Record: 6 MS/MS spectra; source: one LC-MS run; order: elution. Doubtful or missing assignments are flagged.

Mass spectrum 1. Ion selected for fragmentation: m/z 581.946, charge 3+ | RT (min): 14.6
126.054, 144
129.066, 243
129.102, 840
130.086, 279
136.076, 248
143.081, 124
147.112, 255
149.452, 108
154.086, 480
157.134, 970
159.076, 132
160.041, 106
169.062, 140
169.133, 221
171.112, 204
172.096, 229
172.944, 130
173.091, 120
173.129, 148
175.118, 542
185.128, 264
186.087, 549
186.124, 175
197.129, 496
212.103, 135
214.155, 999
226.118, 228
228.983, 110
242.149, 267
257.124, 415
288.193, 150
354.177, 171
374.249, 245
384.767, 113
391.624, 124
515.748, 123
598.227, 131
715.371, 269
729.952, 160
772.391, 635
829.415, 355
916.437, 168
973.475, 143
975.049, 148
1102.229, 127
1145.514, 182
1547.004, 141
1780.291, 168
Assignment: ALGQAASDNSGPED(+57.02)AKR
Conf.: weak, 40%
Next best: ALGQAASDNSGPE(+57.02)DAKR (very weak, 30%)
Annotation for the first candidate: 157.134 = a2; 175.118 = y1; 185.128 = b2; 214.155 = a3; 242.149 = b3; 257.124 = int GQA; 374.249 = y3; 515.748 = y9++; 772.391 = y6; 829.415 = y7; 916.437 = y8; 1145.514 = y10

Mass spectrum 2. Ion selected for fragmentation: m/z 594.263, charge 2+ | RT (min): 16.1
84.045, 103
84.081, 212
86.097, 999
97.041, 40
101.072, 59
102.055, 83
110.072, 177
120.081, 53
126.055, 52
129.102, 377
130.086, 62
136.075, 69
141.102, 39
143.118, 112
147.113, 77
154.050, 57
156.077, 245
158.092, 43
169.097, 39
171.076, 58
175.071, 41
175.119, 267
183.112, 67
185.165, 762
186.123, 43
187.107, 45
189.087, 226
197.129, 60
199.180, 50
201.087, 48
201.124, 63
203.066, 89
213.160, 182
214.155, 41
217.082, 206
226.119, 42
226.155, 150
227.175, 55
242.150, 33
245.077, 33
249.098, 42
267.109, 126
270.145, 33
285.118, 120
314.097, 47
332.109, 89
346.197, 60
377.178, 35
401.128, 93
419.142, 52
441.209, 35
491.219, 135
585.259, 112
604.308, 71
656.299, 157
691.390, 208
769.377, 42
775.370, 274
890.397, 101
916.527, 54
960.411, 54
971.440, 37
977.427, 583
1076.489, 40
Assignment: SEDSIAGSGVEH
Conf.: very strong, 99%
Elemental formula: C47H74N14O22; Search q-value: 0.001; Protein: A-kinase anchor protein 12 (AKAP12, Q02952)
Annotation: 84.045 = immonium E-H2O; 86.097 = immonium L/I; 102.055 = immonium E; 110.072 = immonium H; 156.077 = y1; 189.087 = a2; 217.082 = b2; 242.150 = int IAG; 267.109 = y2-H2O; 285.118 = y2; 314.097 = b3-H2O; 332.109 = b3; 401.128 = b4-H2O; 419.142 = b4; 441.209 = y4; 585.259 = y6; 656.299 = y7; 769.377 = y8; 971.440 = y10

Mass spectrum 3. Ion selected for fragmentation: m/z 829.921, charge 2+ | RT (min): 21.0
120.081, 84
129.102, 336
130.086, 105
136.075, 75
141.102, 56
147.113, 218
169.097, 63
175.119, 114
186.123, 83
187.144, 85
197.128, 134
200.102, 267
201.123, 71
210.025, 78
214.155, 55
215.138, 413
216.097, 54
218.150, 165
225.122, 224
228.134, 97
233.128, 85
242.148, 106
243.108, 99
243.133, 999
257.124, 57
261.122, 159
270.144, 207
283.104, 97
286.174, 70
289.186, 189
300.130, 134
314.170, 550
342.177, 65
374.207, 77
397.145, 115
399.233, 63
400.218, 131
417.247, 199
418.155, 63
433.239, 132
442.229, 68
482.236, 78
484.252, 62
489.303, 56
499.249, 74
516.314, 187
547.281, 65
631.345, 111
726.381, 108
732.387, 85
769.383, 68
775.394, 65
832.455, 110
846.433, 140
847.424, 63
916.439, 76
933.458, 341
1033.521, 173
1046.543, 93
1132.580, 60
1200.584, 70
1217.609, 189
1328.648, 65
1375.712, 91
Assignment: (+27.99)-TIAQGNLSNTDVQAAK
Conf.: strong, 90%
Elemental formula: C68H115N21O27; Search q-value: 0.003; Protein: Cytochrome b-c1 complex subunit 2, mitochondrial (UQCRC2, P22695)
Annotation: 129.102 = y1-H2O; 130.086 = y1-NH3; 147.113 = y1; 200.102 = int AQ; 201.123 = y2-NH3; 215.138 = a2; 216.097 = int NT; 218.150 = y2; 225.122 = b2-H2O; 228.134 = int NL; 243.133 = b2; 257.124 = int AQG; 286.174 = a3; 289.186 = y3; 300.130 = int QGN; 314.170 = b3; 399.233 = y4-H2O; 400.218 = y4-NH3; 417.247 = y4; 418.155 = int SNTD; 442.229 = b4; 499.249 = b5; 516.314 = y5; 631.345 = y6; 726.381 = b7; 732.387 = y7; 846.433 = y8; 916.439 = y9-NH3; 933.458 = y9; 1046.543 = y10; 1200.584 = y12-NH3; 1217.609 = y12; 1328.648 = y13-NH3

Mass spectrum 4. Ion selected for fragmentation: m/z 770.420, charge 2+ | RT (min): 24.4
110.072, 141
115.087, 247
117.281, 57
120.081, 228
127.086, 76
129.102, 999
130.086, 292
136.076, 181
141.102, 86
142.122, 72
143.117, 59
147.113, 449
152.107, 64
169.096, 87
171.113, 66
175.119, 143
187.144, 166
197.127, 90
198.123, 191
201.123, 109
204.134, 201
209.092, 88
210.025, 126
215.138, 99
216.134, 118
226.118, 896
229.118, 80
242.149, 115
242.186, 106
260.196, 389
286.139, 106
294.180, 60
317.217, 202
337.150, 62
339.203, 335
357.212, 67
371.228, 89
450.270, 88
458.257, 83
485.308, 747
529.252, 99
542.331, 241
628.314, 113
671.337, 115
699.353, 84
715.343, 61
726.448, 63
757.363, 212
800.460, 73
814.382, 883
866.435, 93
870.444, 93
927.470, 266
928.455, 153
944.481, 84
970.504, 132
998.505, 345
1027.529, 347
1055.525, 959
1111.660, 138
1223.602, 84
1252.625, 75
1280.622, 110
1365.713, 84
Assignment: RWE(+57.02)VADLQPQLK
Conf.: weak, 40%
Next best: (+57.02)-RWEVADLQPQLK (very weak, 30%)
Annotation for the first candidate: 129.102 = y1-H2O; 130.086 = y1-NH3; 147.113 = y1; 242.186 = y2-H2O; 260.196 = y2; 286.139 = int VAD; 339.203 = int LQP; 371.228 = y3-NH3; 485.308 = y4; 529.252 = b3; 628.314 = b4; 699.353 = b5; 726.448 = y6; 814.382 = b6; 927.470 = b7; 1027.529 = a8; 1055.525 = b8; 1280.622 = b10; 1365.713 = y11-H2O

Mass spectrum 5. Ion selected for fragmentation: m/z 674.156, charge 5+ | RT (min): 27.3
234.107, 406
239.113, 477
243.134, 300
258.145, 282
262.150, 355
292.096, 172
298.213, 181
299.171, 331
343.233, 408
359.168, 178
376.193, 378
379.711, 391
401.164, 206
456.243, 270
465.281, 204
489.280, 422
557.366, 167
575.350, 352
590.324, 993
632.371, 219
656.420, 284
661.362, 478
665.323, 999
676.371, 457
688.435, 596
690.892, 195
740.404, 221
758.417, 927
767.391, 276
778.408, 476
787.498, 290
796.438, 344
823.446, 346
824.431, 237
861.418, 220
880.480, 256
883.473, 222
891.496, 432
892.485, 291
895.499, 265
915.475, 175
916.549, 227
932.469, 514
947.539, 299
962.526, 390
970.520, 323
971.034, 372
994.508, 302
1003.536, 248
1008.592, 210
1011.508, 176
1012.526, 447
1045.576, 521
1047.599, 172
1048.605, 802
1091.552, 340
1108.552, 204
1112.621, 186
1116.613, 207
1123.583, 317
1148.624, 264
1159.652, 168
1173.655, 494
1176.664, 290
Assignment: none found

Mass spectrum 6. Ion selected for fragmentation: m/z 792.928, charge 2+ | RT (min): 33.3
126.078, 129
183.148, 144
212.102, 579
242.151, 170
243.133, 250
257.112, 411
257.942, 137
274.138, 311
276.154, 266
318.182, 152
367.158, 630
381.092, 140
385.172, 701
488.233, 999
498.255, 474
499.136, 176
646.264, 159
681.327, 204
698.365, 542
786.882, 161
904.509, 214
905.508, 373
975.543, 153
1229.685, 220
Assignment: (+27.99)-LDQLIYIPLPDEK
Conf.: strong, 85%
Elemental formula: C74H117N15O23; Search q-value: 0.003; Protein: Transitional endoplasmic reticulum ATPase (VCP, P55072)
Annotation: 242.151 = int QL; 257.112 = b2; 276.154 = y2; 367.158 = b3-H2O; 385.172 = b3; 488.233 = y4; 498.255 = b4; 698.365 = y6

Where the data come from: Sample origin: Homo sapiens. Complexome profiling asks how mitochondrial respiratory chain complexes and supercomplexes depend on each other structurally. Conditions of this sample: run type: fraction series; strain: 143B osteosarcoma-derived cybrid; genotype: lacking mitochondrial MT-CO2 (Cox2); extract: blue-native gel slice, in-gel tryptic digest; fraction: 31. Digestion enzyme: trypsin. Setup: Q Exactive, HCD.